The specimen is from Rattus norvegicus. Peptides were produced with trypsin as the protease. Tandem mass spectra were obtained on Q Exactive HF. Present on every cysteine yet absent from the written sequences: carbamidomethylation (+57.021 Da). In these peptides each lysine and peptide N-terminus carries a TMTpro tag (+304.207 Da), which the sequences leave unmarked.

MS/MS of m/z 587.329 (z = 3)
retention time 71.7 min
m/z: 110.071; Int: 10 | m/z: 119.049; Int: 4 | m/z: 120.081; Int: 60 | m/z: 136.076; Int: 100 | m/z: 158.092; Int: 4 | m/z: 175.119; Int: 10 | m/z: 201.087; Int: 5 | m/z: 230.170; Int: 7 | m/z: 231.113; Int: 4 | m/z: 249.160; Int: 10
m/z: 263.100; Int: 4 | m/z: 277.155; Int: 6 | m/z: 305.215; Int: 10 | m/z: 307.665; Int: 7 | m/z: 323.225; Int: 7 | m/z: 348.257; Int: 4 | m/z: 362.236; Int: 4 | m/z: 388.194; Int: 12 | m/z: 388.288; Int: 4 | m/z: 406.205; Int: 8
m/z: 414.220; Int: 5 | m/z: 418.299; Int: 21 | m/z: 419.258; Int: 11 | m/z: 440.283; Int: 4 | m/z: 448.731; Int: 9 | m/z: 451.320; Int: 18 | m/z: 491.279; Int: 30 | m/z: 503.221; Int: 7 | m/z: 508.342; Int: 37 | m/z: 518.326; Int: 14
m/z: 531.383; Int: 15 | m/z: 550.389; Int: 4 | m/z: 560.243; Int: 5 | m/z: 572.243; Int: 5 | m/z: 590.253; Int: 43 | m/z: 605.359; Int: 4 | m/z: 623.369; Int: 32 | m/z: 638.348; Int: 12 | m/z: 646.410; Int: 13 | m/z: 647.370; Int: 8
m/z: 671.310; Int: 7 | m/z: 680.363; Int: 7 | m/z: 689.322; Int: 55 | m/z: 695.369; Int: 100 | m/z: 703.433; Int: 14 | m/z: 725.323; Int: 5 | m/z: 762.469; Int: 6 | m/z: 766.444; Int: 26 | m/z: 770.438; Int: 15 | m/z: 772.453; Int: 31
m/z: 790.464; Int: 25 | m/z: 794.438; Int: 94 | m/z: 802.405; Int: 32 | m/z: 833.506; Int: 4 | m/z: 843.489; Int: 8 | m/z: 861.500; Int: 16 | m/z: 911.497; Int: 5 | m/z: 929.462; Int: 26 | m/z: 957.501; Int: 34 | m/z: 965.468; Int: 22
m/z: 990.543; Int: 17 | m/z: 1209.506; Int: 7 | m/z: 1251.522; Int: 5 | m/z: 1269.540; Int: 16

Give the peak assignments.
451.320 (y1) | 508.342 (y2) | 623.369 (y3) | 770.438 (y4) | 418.299 (b1) | 531.383 (b2) | 646.410 (b3) | 703.433 (b4) | 790.464 (b5) | 861.500 (b6) | 990.543 (b7) | 605.359 (y3-18) | 772.453 (b5-18) | 843.489 (b6-18) | 762.469 (a5) | 833.506 (a6) | 120.081 (immonium F) | 305.215 (whole tag)

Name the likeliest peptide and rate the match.
LLDGSAEFDGK
How sure: secure

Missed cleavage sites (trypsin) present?
None were missed.

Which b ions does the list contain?
b1, b2, b3, b4, b5, b6 and b7.

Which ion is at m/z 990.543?
The ion observed at m/z 990.543 is b7. It represents the first 7 residues (LLDGSAE), charge 1+.